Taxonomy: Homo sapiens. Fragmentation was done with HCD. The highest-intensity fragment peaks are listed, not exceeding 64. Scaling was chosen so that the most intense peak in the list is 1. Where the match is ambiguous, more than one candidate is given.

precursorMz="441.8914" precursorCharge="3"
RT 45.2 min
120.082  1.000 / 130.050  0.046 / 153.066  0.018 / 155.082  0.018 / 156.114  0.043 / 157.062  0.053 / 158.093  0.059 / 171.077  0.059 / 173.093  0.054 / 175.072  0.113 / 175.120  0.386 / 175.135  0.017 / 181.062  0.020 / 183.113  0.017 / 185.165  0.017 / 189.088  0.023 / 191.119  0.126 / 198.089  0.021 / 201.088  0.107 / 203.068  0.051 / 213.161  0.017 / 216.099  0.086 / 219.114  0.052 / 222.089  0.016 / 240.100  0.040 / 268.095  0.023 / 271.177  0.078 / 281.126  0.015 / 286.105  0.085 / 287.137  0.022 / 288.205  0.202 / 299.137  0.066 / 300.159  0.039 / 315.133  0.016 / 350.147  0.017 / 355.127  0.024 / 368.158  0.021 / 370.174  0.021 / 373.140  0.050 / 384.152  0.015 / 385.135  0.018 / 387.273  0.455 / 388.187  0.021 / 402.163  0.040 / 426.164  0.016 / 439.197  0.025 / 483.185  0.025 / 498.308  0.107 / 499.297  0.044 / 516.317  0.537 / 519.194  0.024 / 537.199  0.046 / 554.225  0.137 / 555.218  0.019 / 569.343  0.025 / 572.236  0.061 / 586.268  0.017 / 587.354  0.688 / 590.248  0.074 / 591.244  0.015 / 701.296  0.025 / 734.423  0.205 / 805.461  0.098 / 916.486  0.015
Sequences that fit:
#1 N[+0.9840]STSQAFAEVLR [very high, 99%]
Modifications: deamidation on N1
Chemical formula: C56H90N16O21
Matched intensity: 84%
Backbone bonds with an ion: 8 of 11
Precursor neutral mass: 1322.652 Da
Stretches of unproven order: N1-S2, T3-Q5
Matched peaks: F immonium at 120.082; y1-NH3 at 158.093; int. ST-H2O at 171.077; int. AE-CO at 173.093; a2 at 175.072; y1 at 175.120; int. VL-CO at 185.165; int. ST at 189.088; int. AF-CO at 191.119; int. SQ-H2O at 198.089; int. AE at 201.088; b2 at 203.068; int. VL at 213.161; int. SQ at 216.099; int. AF at 219.114; y2-NH3 at 271.177; b3-H2O at 286.105; int. SQA at 287.137; y2 at 288.205; int. AEV at 300.159; b4-H2O at 373.140; y3 at 387.273; int. TSQA at 388.187; y4-H2O at 498.308; y4 at 516.317; y5-H2O at 569.343; b6-H2O at 572.236; y5 at 587.354; b6 at 590.248; y6 at 734.423; y7 at 805.461; y8-NH3 at 916.486